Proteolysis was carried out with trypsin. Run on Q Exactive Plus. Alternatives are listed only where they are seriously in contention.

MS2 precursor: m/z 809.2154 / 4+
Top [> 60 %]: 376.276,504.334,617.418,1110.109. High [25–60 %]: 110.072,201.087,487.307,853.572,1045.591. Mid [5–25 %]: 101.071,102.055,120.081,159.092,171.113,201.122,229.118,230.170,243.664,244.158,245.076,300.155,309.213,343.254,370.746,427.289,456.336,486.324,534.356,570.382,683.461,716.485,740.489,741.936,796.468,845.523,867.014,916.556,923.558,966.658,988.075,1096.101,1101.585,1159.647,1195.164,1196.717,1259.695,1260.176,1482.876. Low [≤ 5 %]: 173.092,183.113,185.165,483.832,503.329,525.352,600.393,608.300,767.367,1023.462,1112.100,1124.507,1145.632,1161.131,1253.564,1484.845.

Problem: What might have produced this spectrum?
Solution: (+229.16)-LLNLGLITESQAHILEDEVAEVLQK(+229.16)
Confidence in the match: 0.99

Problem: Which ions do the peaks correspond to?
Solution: y1 = 376.276, y2 = 504.334, y3 = 617.418, y3++ = 309.213, y4 = 716.485, y5 = 845.523, y6 = 916.556, y9 = 1259.695, b1 = 343.254, b2 = 456.336, b3 = 570.382, b4 = 683.461, b5 = 740.489, b6 = 853.572, b7 = 966.658, b12 = 1482.876, b14++ = 867.014, b15++ = 923.558, b16++ = 988.075, b17++ = 1045.591, b18++ = 1110.109, b19++ = 1159.647, b20++ = 1195.164, y2-H2O = 486.324, y2-NH3 = 487.307, y2-NH3++ = 244.158, y3-NH3 = 600.393, b18-NH3++ = 1101.585, internal LG = 171.113, internal AE-CO = 173.092, internal AE = 201.087, internal EV-CO = 201.122, internal EV = 229.118, internal ED = 245.076, internal EVA = 300.155, imm. Q = 101.071, imm. E = 102.055, imm. H = 110.072, cleaved tag = 230.170

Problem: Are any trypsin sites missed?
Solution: It has none.